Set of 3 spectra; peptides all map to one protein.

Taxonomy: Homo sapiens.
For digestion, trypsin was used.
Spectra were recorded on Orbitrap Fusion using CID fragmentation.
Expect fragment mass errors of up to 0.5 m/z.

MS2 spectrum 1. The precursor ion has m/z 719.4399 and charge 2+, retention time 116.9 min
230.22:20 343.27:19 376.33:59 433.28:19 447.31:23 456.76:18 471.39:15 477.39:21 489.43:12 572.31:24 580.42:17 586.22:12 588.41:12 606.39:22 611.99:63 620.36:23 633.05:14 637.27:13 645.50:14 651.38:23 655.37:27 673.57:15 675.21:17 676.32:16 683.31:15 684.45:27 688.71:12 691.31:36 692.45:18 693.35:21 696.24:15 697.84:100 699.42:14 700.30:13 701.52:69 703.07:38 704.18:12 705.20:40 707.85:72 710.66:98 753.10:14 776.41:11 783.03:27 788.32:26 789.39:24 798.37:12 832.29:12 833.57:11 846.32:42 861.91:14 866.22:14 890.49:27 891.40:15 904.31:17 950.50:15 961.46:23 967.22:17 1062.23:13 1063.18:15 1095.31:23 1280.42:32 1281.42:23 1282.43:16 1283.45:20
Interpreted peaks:
- 376.33: y1
- 477.39: y2
- 606.39: y3
- 343.27: b1
- 471.39: b2
- 572.31: b3
- 832.29: b5
- 961.46: b6
- 588.41: y3-H2O
- 950.50: y6-NH3
- 710.66: prec-H2O^2
Candidate: [+229.1629]-LQTFLETK[+229.1629]
Posterior probability: 95%

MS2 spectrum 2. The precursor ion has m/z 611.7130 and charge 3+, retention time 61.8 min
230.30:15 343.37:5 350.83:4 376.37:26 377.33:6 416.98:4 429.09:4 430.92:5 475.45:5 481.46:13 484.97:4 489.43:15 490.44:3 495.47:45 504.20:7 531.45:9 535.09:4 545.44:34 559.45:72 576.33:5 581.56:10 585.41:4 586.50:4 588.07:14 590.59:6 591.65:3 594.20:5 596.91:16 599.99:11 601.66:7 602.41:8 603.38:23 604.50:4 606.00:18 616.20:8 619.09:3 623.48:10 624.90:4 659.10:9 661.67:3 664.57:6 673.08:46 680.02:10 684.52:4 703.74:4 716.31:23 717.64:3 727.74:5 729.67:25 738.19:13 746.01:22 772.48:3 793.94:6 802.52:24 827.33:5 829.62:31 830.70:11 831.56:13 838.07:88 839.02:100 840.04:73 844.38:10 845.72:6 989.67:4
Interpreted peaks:
- 376.37: y1
- 489.43: y2
- 603.38: y3
- 716.31: y4
- 844.38: y5
- 746.01: y8^2
- 343.37: b1
- 989.67: b4
- 495.47: b4^2
- 559.45: b5^2
- 673.08: b7^2
- 729.67: b8^2
- 585.41: y3-H2O
- 606.00: prec-H2O^3
- 377.33: y1 M+1
- 490.44: y2 M+1
- 604.50: y3 M+1
Candidate: [+229.1629]-IK[+229.1629]C[+57.0215]EQLNLK[+229.1629]
Posterior probability: 99%

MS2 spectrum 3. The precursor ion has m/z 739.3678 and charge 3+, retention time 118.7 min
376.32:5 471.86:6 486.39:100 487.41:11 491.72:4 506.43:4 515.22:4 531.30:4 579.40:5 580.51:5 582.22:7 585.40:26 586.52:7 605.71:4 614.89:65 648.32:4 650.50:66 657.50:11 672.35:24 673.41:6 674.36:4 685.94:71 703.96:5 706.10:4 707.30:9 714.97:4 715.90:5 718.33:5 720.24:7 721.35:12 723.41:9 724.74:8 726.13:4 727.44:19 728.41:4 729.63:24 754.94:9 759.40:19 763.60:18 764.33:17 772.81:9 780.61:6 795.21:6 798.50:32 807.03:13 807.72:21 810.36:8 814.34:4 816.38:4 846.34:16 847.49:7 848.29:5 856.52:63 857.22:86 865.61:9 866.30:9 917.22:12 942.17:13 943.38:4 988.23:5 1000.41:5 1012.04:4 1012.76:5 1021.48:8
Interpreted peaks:
- 486.39: y4
- 585.40: y5
- 672.35: y6
- 759.40: y7
- 846.34: y8
- 648.32: b3
- 795.21: b4
- 614.89: b8^2
- 650.50: b9^2
- 685.94: b10^2
- 729.63: b11^2
- 772.81: b12^2
- 816.38: b13^2
- 866.30: b14^2
- 1021.48: b17^2
- 857.22: b14-H2O^2
- 487.41: y4 M+1
- 586.52: y5 M+1
- 673.41: y6 M+1
- 847.49: y8 M+1
Candidate: [+229.1629]-C[+57.0215]EEFFSQAAASSSVPTLR
Posterior probability: 99%

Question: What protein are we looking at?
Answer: Dystonin (DST, Q03001).